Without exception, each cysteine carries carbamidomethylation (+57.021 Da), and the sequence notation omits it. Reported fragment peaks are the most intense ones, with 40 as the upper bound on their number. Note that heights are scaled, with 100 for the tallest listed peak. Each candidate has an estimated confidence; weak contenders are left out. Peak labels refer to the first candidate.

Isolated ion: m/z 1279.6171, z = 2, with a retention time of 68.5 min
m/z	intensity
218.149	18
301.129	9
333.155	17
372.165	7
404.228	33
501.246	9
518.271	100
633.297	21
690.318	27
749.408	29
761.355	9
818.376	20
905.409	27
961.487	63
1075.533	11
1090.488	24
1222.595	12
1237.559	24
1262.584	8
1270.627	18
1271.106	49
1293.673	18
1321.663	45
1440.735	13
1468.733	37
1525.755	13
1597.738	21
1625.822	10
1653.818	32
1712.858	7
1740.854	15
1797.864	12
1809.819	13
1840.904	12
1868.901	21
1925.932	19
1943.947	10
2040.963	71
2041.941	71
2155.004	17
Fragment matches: 218.149 (y2), 301.129 (internal NW), 333.155 (b3), 372.165 (internal NWA), 404.228 (y3), 501.246 (y4-NH3), 518.271 (y4), 633.297 (y5), 690.318 (y6), 749.408 (b6), 761.355 (y7), 818.376 (y8), 905.409 (y9), 961.487 (b8), 1075.533 (b9), 1090.488 (y11), 1222.595 (b10), 1237.559 (y12), 1271.106 (precursor-NH3++), 1293.673 (a11), 1321.663 (b11), 1440.735 (a12), 1468.733 (b12), 1525.755 (b13), 1597.738 (y15), 1625.822 (a14), 1653.818 (b14), 1712.858 (a15), 1740.854 (b15), 1797.864 (b16), 1809.819 (y17), 1840.904 (a17), 1868.901 (b17), 1925.932 (b18), 2040.963 (b19), 2155.004 (b20)
Best hit: FGQIFRPDNFVFGQSGAGN[Deamidated]NWAK
Match confidence: strong, 95%
Mods: deamidation on N19; Intensity explained: 89%; Bond coverage: 16 of 22; Stretches of unproven order: F1-Q3, I4-R6, P7-D8, A22-K23

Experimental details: Organism: Homo sapiens. Experimental condition: strain: HCA2-hTert; material: primary fibroblasts; genotype: ATG7 knockout; treatment: heavy SILAC labeling (13C6 Arg, 13C6 Lys); time: 4 days of labeling; medium: SILAC MEM with 15% dialyzed FBS; setting: confluent quiescent culture. The technique used to fragment the peptides was HCD.